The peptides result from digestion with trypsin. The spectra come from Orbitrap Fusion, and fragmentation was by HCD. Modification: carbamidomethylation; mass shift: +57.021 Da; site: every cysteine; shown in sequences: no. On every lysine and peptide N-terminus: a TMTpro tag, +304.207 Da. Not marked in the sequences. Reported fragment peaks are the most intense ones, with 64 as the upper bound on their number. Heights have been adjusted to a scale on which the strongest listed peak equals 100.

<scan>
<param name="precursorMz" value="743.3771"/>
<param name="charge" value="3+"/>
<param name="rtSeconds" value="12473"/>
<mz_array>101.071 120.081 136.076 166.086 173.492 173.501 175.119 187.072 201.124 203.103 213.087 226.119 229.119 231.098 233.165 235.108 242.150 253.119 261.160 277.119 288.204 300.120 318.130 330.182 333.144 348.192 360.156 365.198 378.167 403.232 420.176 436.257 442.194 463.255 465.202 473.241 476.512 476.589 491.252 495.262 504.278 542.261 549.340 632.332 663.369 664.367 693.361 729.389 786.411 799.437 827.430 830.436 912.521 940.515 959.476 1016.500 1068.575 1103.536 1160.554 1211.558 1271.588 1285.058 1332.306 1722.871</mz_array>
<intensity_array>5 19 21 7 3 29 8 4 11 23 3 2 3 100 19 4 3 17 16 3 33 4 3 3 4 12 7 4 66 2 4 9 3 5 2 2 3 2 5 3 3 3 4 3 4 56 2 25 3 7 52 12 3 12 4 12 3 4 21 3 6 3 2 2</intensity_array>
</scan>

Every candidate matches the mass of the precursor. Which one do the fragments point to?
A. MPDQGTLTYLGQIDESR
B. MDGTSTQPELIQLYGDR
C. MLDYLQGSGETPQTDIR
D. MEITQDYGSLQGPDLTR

C. Count of matched b and y ions: 2 for A, 2 for B, 18 for C and 4 for D.

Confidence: high
Matched peaks: 231.098: internal-ET, 664.367: b3, 827.430: b4, 288.204: y2, 729.389: y6, 203.103: internal-ET-CO, 1160.554: y11, 136.076: Imm-Y, 1016.500: y9, 830.436: y7, 940.515: b5, 201.124: internal-LD-CO, 436.257: b1, 175.119: y1, 799.437: a4, 1271.588: y12-NH3, 101.071: Imm-Q, 1103.536: y10, 549.340: b2, 959.476: y8, 365.198: y6^2, 187.072: internal-GE, 504.278: y4, 242.150: internal-LQ, 912.521: a5, 213.087: internal-ET-H2O, 229.119: internal-LD, 442.194: internal-PQTD, 632.332: y5, 1068.575: b6, 226.119: internal-PQ, 403.232: y3